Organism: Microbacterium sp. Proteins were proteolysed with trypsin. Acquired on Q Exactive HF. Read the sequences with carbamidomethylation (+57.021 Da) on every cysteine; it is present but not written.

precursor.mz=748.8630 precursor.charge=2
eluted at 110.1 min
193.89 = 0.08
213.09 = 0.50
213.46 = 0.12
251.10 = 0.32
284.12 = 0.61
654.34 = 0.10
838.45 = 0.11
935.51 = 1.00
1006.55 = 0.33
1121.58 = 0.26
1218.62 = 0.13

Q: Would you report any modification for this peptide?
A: None to report.

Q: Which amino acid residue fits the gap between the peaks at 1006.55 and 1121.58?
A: Delta = 115.03; match: aspartate (D) (residue mass 115.03).

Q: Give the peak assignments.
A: 654.34 (y5) | 838.45 (y7) | 935.51 (y8) | 1006.55 (y9) | 1121.58 (y10) | 1218.62 (y11) | 251.10 (a2) | 213.09 (internal-PD) | 284.12 (internal-PDA)

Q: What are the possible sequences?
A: DYPDAPALQFFGR
Reliability: 99%

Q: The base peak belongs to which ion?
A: It is y8 at m/z 935.51: the last 8 residues (PALQFFGR), charge 1+.